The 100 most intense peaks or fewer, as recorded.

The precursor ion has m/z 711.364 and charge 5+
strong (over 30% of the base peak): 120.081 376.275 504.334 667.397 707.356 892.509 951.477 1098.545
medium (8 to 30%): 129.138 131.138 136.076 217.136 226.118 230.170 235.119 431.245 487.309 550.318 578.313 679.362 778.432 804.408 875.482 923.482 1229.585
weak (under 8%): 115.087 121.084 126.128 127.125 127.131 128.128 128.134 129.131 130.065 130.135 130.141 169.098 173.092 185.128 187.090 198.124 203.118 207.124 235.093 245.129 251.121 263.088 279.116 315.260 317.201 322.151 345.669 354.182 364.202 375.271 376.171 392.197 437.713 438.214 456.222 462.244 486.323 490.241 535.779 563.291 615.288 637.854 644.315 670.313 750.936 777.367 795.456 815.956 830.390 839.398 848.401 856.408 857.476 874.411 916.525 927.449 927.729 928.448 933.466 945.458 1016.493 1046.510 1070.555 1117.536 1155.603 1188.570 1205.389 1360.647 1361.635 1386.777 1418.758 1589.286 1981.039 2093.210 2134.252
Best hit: (tmt)-SNFEPFFMMIATPAPHSPWTAAPQYQK(tmt) [very high]
Modifications: a TMT 6/10/11-plex tag on the N-terminus and a TMT 6/10/11-plex tag on K27
Formula: C161[13C]8H244N36[15N]2O42S2
Intensity explained: 88%
Cleavages seen: 14 of 26
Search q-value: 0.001
From protein: N-acetylglucosamine-6-sulfatase (GNS, P15586)
Residues: 220-246
Taxon: Homo sapiens
Neutral mass: 3551.784 Da
Assigned peaks: 120.081 immonium F | 121.084 immonium F+i | 126.128 tag reporter | 127.125 tag reporter | 127.131 tag reporter | 128.128 tag reporter | 128.134 tag reporter | 129.131 tag reporter | 129.138 tag reporter | 130.135 tag reporter | 130.141 tag reporter | 131.138 tag reporter | 136.076 immonium Y | 169.098 internal PA | 173.092 internal AT | 185.128 internal IA | 198.124 internal PQ-CO | 207.124 internal PH-CO | 217.136 internal PF-CO | 226.118 internal PQ | 230.170 tag ion | 235.093 internal MM-CO | 235.119 internal PH | 245.129 internal PF | 251.121 internal FM-CO | 263.088 internal MM | 279.116 internal FM | 317.201 b1 | 322.151 internal PHS | 376.171 internal MMI | 376.275 y1 | 392.197 internal PFF | 431.245 b2 | 456.222 internal PWTA | 486.323 y2-H2O | 487.309 y2-NH3 | 490.241 internal PAPHS | 504.334 y2 | 550.318 a3 | 578.313 b3 | 667.397 y3 | 679.362 a4 | 707.356 b4 | 778.432 y4-NH3 | 795.456 y4 | 804.408 b5 | 875.482 y5-NH3 | 892.509 y5 | 923.482 a6 | 933.466 b6-H2O | 951.477 b6 | 1070.555 a7 | 1098.545 b7 | 1229.585 b8 | 1418.758 y10

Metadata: Sample species: Homo sapiens. Digestion was done with trypsin. The instrument was Q Exactive. The software merged each recognised isotope cluster into one peak at charge 1.